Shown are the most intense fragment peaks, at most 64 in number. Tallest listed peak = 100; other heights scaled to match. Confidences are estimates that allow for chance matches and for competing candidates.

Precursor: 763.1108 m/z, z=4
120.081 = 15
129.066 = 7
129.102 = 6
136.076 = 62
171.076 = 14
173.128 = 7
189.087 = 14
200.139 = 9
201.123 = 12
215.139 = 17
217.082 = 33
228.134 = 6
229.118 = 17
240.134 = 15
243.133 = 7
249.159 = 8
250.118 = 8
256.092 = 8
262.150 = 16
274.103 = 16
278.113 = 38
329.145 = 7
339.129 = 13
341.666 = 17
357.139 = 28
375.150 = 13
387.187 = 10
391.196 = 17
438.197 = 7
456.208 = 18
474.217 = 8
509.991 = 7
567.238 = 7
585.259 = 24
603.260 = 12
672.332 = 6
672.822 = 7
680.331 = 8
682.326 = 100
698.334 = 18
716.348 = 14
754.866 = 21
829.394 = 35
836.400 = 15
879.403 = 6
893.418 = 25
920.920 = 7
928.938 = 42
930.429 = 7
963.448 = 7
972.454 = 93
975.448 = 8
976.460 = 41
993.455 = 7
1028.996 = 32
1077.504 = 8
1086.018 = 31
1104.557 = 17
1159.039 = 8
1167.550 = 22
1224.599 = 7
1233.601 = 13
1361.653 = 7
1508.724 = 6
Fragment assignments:
- y2, 262.150
- y3, 391.196
- y6, 682.326
- y6^2, 341.666
- y7, 829.394
- y8, 976.460
- y9, 1104.557
- y10, 1233.601
- y11, 1361.653
- y12, 1508.724
- y12^2, 754.866
- y13^2, 836.400
- y14^2, 893.418
- y15^2, 928.938
- y16^2, 972.454
- y17^2, 1028.996
- y18^2, 1086.018
- y19^2, 1167.550
- b2, 217.082
- b3, 274.103
- b4, 375.150
- b5, 474.217
- b6, 603.260
- b7, 716.348
- b8, 879.403
- b9, 993.455
- y11-H2O^2, 672.332
- y11-NH3^2, 672.822
- y16-H2O^2, 963.448
- y18-NH3^2, 1077.504
- y19-NH3^2, 1159.039
- b3-H2O, 256.092
- b4-H2O, 357.139
- b5-H2O, 456.208
- b7-H2O, 698.334
- b9-H2O, 975.448
- a2, 189.087
- internal TV-CO, 173.128
- internal NL-CO, 200.139
- internal TV, 201.123
- internal EI-CO, 215.139
- internal NL, 228.134
- internal VE, 229.118
- internal EI, 243.133
- internal YN-CO, 250.118
- internal YN, 278.113
- internal GTVE, 387.187
- imm. F, 120.081
- imm. Y, 136.076
Putative peptide: TDGTVEIYNLSANYFQEKFFPGHESR (0.99)
Mods: none; Elemental formula: C138H197N35O44; Theoretical neutral mass: 3048.4254 Da; Precursor mass error: -3.7 ppm; Share of listed intensity explained: 87%; Protein: U3 small nucleolar RNA-associated protein 4 homolog (UTP4, Q969X6)

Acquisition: The sample was prepared from Homo sapiens. Enzymatic digestion was performed using trypsin. Fragmentation type: HCD.